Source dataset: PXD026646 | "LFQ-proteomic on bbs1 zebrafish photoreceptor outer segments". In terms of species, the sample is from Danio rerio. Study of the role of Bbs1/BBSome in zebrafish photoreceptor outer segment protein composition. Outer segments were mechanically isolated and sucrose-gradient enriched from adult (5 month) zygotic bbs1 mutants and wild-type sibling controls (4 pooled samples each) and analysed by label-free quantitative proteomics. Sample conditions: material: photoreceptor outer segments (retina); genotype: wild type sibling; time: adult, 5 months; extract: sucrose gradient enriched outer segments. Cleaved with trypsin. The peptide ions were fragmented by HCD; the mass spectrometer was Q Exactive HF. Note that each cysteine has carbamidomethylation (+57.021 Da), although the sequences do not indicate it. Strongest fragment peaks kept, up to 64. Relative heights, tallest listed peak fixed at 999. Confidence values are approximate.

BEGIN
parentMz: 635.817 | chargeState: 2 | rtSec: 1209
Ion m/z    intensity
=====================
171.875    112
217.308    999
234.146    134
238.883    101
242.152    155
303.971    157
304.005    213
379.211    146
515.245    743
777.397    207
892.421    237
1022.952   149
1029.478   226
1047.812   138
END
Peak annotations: 234.146 y2 +SK; 777.397 y7; 892.421 y8 +D; 1029.478 y9 +H; 515.245 y9^2; 242.152 b2 +LQ; 379.211 b3 +H
Top candidate: LQHDTEELASK
Posterior probability: 90%
Competing matches: none found
Bonds covered: 4 of 10 | Protein match: Purine-rich element-binding protein Ab (purab, A0A0R4I9N0) | Protein's organism: Danio rerio | Measured neutral mass: 1269.619 Da | Residues the ladder does not order: L1-Q2, T5-A9, S10-K11